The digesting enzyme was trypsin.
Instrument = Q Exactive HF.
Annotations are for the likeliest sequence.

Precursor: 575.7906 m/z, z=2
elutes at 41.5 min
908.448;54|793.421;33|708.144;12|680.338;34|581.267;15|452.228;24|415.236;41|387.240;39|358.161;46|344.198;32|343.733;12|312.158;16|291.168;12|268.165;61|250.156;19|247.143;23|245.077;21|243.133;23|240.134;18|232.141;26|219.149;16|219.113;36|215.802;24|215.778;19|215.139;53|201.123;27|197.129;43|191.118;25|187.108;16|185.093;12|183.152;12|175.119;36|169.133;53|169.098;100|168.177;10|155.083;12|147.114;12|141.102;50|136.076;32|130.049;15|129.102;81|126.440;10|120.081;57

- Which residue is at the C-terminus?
  Arginine, written R.

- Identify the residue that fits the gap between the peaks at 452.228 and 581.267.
  The difference is 129.039, which corresponds to glutamate (E), residue mass 129.043.

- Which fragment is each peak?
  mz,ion
175.119,y(1)
452.228,y(3)
581.267,y(4)
680.338,y(5)
793.421,y(6)
908.448,y(7)
243.133,b(2)
358.161,b(3)
215.139,a(2)
136.076,Imm-Y

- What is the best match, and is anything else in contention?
  #1 LEDLVEYNR - 99%

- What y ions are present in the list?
  y1, y3, y4, y5, y6 and y7.